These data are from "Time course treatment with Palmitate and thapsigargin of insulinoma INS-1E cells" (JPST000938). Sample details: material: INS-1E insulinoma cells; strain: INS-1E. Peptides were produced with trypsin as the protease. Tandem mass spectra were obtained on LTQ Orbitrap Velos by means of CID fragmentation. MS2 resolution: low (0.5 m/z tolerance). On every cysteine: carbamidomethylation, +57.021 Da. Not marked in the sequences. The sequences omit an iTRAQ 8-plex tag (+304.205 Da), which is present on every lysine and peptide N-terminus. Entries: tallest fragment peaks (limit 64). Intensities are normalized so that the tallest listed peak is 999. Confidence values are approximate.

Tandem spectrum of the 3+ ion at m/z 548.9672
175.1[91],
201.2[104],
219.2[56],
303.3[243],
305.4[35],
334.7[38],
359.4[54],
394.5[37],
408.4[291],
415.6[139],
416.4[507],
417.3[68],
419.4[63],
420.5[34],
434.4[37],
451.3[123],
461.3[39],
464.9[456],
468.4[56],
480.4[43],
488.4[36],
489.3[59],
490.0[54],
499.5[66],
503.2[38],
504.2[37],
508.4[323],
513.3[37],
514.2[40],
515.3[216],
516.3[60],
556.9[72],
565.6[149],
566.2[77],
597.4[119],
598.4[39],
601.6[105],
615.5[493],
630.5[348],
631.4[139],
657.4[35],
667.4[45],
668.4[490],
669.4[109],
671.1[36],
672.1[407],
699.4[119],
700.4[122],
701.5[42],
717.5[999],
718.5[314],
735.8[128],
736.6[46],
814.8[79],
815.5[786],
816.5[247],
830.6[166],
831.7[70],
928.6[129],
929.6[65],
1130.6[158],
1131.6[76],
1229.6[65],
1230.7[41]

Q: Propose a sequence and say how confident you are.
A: YEAFISDVLQR
Reliability: confident

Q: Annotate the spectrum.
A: 175.1 y1 | 303.3 y2 | 359.4 y6++ | 408.4 b4++ | 415.6 y7++ | 416.4 y3 | 417.3 y3 iso1 | 464.9 b5++ | 468.4 b1 | 480.4 y8-H2O++ | 489.3 y8++ | 499.5 b6-H2O++ | 508.4 b6++ | 515.3 y4 | 516.3 y4 iso1 | 556.9 b7-H2O++ | 565.6 b7++ | 597.4 b2 | 598.4 b2 iso1 | 615.5 b8++ | 630.5 y5 | 631.4 y5 iso1 | 668.4 b3 | 669.4 b3 iso1 | 672.1 b9++ | 699.4 y6-H2O | 700.4 y6-NH3 | 701.5 y6-NH3 iso1 | 717.5 y6 | 718.5 y6 iso1 | 735.8 b10++ | 815.5 b4 | 816.5 b4 iso1 | 830.6 y7 | 831.7 y7 iso1 | 928.6 b5 | 929.6 b5 iso1 | 1130.6 b7 | 1131.6 b7 iso1 | 1229.6 b8 | 1230.7 b8 iso1